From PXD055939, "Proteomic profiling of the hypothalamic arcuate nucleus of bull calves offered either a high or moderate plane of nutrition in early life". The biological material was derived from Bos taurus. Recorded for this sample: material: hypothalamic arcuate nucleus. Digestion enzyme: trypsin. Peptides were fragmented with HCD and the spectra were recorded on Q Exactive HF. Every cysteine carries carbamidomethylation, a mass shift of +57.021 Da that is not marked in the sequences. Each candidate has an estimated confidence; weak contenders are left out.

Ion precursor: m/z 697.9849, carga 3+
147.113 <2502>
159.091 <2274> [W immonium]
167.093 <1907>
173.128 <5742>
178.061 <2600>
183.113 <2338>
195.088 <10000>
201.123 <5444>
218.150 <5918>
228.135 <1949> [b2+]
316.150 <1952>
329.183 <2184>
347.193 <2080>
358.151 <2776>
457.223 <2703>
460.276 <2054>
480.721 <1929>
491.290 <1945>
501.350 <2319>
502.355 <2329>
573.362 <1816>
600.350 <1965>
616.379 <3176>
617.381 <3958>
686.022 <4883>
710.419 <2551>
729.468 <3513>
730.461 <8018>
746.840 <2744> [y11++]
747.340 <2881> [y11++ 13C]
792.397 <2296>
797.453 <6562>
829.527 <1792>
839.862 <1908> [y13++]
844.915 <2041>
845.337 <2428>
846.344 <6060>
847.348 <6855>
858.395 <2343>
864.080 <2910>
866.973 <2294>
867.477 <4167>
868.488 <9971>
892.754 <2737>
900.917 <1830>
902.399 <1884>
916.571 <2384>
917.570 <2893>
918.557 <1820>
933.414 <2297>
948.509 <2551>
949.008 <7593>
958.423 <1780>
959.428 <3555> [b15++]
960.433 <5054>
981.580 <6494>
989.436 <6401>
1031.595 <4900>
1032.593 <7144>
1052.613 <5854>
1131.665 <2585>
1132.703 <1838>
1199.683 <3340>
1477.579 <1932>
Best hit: LNWGEPMHWDLDM(+15.99)YIR [0.55]; LNWGEPM(+15.99)HWDLDMYIR [0.35]
Another precursor seems to contribute: LSDVDRDGMLDDEEFALASHLIEAK/4 at m/z 698.09, with y1+ 147.113, b2+ 201.123, y2+ 218.150, b3+ 316.150, y3+ 347.193, y4+ 460.276, y5+ 573.362, y6+ 710.419, y7+ 797.453, b8+ 858.395, y8+ 868.488, b9+ 989.436, y10+ 1052.613, y11+ 1199.683